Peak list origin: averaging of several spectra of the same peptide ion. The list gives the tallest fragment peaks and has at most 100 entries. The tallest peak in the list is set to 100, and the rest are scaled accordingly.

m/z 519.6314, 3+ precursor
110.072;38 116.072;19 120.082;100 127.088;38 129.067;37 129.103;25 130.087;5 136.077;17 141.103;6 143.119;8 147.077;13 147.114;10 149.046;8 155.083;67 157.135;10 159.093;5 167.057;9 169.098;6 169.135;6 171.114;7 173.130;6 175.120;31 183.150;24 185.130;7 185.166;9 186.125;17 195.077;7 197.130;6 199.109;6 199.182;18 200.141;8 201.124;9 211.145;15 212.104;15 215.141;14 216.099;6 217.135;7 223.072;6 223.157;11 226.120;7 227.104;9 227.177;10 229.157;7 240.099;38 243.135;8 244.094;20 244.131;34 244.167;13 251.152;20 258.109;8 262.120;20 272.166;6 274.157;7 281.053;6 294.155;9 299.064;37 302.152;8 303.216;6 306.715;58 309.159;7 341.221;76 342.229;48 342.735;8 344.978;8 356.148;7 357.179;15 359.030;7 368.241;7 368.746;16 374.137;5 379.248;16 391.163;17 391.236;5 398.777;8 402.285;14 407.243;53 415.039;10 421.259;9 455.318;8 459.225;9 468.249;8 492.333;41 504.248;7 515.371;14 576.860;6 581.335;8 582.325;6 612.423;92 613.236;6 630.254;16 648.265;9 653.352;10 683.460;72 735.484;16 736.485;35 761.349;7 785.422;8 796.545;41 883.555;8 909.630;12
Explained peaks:
175.12: y1 +R
303.22: y2 +K
402.29: y3 +V
515.37: y4 +L
612.42: y5 +P
306.72: y5^2
683.46: y6 +A
796.55: y7 +I
398.78: y7^2
909.63: y8 +L
455.32: y8^2
576.86: y10^2 +NE
258.11: b2 +EQ
648.27: b5 +FNE
761.35: b6 +L
240.10: b2-18
630.25: b5-18
357.18: NEL internal
391.16: FNE internal
504.25: FNEL internal
120.08: Imm-F
Proposed peptide: EQFNELIAPLVKR 99%
Modifications: none; Matched intensity: 33%; From protein: Chaperone protein HscA (hscA, P0A6Z1); Residues: 298-310

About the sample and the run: In terms of species, the sample is from Escherichia coli. Fragmentation technique: HCD.